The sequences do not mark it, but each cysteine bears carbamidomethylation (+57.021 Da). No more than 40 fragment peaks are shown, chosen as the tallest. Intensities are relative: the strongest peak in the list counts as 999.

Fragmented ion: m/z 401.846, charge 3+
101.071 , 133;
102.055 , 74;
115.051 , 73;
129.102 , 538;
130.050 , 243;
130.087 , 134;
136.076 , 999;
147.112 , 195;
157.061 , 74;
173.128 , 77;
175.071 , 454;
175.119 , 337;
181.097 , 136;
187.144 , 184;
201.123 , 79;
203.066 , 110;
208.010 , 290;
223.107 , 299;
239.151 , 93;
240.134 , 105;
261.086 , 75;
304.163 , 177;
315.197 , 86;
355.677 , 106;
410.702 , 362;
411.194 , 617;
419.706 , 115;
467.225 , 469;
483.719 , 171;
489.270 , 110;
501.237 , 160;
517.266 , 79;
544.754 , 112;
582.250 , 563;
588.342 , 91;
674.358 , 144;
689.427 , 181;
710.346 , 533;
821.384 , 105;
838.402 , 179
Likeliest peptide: DSYQKDYER (0.99)
Modifications: none | Explained intensity: 62% | Bonds covered: 8 of 8 | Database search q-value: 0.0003 | Protein match: Mitochondrial import inner membrane translocase subunit TIM18 (TIM18, Q08749) | Residues: 75-83 | Observed mass: 1202.516 Da | Order taken from the database: none
Matched peaks:
- y1, 175.12
- y2, 304.16
- y3, 467.23
- y4, 582.25
- y5, 710.35
- y5++, 355.68
- y6, 838.40
- y6++, 419.71
- y7++, 501.24
- y8++, 544.75
- b2, 203.07
- y6-NH3, 821.38
- y6-H2O++, 410.70
- y6-NH3++, 411.19
- a2, 175.07
- imm Q, 101.07
- imm E, 102.06
- imm Y, 136.08

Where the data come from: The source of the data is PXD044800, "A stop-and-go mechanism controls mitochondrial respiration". The sample was obtained from Saccharomyces cerevisiae. Sample conditions: material: mitochondria. The enzyme used for digestion was trypsin. Spectra were acquired on Orbitrap Exploris 480.